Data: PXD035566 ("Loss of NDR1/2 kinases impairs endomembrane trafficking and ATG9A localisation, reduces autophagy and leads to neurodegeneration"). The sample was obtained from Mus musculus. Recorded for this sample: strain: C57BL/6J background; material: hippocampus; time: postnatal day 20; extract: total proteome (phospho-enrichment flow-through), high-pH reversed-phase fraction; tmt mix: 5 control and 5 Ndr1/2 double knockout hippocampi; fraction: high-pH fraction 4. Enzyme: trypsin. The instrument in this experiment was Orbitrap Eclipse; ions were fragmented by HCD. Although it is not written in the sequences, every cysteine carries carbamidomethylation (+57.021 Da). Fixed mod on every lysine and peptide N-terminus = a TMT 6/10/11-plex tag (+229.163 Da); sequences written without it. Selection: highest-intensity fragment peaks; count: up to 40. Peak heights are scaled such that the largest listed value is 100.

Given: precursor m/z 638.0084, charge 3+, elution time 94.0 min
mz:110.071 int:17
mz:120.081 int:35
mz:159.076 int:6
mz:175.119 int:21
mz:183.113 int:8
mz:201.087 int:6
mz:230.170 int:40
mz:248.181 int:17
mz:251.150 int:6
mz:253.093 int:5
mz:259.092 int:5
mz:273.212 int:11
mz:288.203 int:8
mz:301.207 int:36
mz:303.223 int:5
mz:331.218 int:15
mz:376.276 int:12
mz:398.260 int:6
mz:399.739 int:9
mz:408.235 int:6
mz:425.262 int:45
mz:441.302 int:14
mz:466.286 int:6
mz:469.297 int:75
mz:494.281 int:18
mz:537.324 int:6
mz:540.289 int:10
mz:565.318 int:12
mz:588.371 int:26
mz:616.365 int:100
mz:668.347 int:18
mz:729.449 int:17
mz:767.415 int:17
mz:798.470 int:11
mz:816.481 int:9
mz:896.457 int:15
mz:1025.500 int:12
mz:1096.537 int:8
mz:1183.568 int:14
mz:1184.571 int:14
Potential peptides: {"APAFLSAEEVQDHLR": 0.99}
Molecular formula: C82[13C]4H135N22[15N]O26 | Monoisotopic mass: 1911.0053 Da | Mass error: -1.0 ppm | Share of listed intensity explained: 85% | Bonds covered: 14 of 14 | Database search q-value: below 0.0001 | From protein: Ketimine reductase mu-crystallin (Crym, O54983) | Residues: 4-18 | Observed mass: 1911.003 Da | Residues whose order the peaks leave open: none
Matched peaks: 175.119 y1, 288.203 y2, 425.262 y3, 540.289 y4, 668.347 y5, 767.415 y6, 896.457 y7, 1025.500 y8, 1096.537 y9, 1183.568 y10, 301.207 b1, 398.260 b2, 469.297 b3, 616.365 b4, 729.449 b5, 816.481 b6, 408.235 y3-NH3, 798.470 b6-H2O, 273.212 a1, 441.302 a3, 588.371 a4, 159.076 internal SA, 201.087 internal AE, 251.150 internal HL, 253.093 internal DH, 259.092 internal EE, 110.071 imm(H), 120.081 imm(F), 230.170 whole tag, 1184.571 y10 M+1